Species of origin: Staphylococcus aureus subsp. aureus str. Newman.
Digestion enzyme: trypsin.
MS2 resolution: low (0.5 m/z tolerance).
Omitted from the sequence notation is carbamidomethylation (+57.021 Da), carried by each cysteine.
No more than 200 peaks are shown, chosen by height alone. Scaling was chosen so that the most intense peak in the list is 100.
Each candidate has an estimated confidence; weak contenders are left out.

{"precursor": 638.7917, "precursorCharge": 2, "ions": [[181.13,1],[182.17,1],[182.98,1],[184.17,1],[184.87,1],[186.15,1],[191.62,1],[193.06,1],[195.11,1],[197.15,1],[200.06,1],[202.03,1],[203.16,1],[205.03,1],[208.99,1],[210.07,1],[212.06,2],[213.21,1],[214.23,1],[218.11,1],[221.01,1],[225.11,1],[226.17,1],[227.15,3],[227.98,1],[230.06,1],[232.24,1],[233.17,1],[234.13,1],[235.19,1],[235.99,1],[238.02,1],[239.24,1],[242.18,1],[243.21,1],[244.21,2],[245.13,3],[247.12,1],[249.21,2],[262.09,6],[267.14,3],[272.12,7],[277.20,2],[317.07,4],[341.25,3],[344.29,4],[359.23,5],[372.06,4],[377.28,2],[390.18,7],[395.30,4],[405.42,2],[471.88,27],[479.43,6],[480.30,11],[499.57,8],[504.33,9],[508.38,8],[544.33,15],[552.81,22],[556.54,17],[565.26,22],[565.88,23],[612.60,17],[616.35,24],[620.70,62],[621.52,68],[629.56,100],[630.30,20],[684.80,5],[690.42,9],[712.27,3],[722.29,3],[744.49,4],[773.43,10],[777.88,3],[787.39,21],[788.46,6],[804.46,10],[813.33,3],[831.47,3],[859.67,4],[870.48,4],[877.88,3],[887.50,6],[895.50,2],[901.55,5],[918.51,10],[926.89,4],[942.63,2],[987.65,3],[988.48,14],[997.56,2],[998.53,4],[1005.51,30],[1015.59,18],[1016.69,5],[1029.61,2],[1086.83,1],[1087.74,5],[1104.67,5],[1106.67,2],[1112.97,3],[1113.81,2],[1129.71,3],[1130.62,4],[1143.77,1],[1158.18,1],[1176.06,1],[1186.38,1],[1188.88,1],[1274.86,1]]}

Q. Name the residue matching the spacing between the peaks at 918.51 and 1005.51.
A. A residue mass of 87.03, that of serine (S), matches the observed gap of 87.00.

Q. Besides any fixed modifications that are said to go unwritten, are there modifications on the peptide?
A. No reportable modification.

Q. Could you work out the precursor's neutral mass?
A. From (m/z − 1.00728) × 2 we get 1275.569 Da.

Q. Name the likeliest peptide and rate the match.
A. TAVSNNADNKNE, confident

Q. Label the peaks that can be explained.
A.
629.56 p-H2O^2
1005.51 y9
565.26 b11^2
552.81 y10^2
787.39 y7-NH3
1015.59 b10
556.54 b11-H2O^2
988.48 y9-NH3
918.51 y8
773.43 b8
804.46 y7
504.33 y4
690.42 y6
390.18 y3
272.12 b3
262.09 y2
788.46 y7-NH3 M+1
887.50 b9
1016.69 b10 M+1
359.23 b4
901.55 y8-NH3
1104.67 y10
998.53 b10-NH3
870.48 b9-NH3
245.13 y2-NH3
341.25 b4-H2O
1129.71 b11
997.56 b10-H2O

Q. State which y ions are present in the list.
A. y2, y3, y4, y6, y7, y8, y9 and y10.

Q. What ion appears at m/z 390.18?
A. m/z 390.18 is assigned as y3, that is, the last 3 residues (KNE), charge 1+.

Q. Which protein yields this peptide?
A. Small ribosomal subunit protein bS20 (rpsT, A6QHC8), residues 37 to 48.